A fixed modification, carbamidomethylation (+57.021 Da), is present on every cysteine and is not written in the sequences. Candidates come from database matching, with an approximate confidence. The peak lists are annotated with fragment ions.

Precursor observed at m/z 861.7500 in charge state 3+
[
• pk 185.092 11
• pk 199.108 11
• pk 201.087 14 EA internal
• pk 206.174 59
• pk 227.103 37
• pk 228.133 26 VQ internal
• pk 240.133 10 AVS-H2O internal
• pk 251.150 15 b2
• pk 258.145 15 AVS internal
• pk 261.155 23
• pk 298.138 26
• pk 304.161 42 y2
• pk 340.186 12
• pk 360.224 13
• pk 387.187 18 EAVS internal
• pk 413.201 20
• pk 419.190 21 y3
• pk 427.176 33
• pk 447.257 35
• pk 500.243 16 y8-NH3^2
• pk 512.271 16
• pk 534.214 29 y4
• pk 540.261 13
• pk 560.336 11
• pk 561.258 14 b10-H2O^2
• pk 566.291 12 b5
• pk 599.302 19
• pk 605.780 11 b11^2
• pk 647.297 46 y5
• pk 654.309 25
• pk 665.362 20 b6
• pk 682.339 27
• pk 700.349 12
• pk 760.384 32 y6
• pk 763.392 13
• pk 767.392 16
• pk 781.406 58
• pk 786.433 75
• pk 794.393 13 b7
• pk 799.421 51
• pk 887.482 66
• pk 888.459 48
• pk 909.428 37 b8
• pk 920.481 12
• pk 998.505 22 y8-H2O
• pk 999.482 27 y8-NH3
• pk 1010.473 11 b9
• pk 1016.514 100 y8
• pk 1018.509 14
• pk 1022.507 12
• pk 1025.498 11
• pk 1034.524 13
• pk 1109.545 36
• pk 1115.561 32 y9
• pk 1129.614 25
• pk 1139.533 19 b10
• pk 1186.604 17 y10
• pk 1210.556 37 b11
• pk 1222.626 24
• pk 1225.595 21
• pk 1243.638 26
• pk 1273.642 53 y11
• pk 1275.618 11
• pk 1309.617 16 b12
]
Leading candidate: IHSEVVEDTEAVSAVQQLLDDER with an M+1 precursor
Probability correct: 0.90
Elemental formula: C108H176N30O43
Explained intensity: 44%
Organism: Homo sapiens

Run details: Sample: Homo sapiens. Conditions of this sample: strain: OVISE; material: cultured cells; genotype: ARID1A mutant with tet-inducible wild-type ARID1A; treatment: vehicle (DMSO); time: 96 h; medium: RPMI 1640 with 10% fetal calf serum. The digest was prepared with trypsin. Fragmentation method: HCD.